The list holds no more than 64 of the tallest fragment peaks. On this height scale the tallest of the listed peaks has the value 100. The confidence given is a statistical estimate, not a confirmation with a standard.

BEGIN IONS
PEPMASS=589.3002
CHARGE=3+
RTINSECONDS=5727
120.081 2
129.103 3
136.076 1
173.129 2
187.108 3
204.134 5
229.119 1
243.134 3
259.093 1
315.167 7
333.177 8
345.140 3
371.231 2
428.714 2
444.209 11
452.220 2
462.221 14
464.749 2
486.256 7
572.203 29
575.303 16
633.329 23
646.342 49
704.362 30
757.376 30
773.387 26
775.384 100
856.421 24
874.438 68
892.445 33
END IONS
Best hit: KLQ(deam)DFASTVEALEEGK
Assignment confidence: strong, 95%
Next best: nothing close
Elemental formula: C77H124N18O29
Theoretical neutral mass: 1764.8782 Da
Error: +0.3 ppm
Cleavages seen: 11 of 15
Protein: Myosin-11 (MYH11, P35749)
Taxon: Homo sapiens
Precursor neutral mass: 1764.879 Da
Order not fixed by the main ion series: K1-Q3, S7-T8, G15-K16
Fragment annotation:
mz,ion
120.081,imm(F)
129.103,y1-H2O
187.108,y2-NH3
204.134,y2
229.119,VE internal
243.134,LQ(deam) internal
259.093,EE internal
315.167,y3-H2O
333.177,y3
371.231,b3
444.209,y4-H2O
462.221,y4
486.256,b4
575.303,y5
633.329,b5
646.342,y6
704.362,b6
757.376,y7-H2O
773.387,b7-H2O
775.384,y7
892.445,b8

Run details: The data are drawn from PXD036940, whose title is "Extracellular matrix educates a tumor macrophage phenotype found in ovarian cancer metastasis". The sample under study is from Homo sapiens. The protein sample was treated with trypsin for digestion. Note that the instrument was Q Exactive.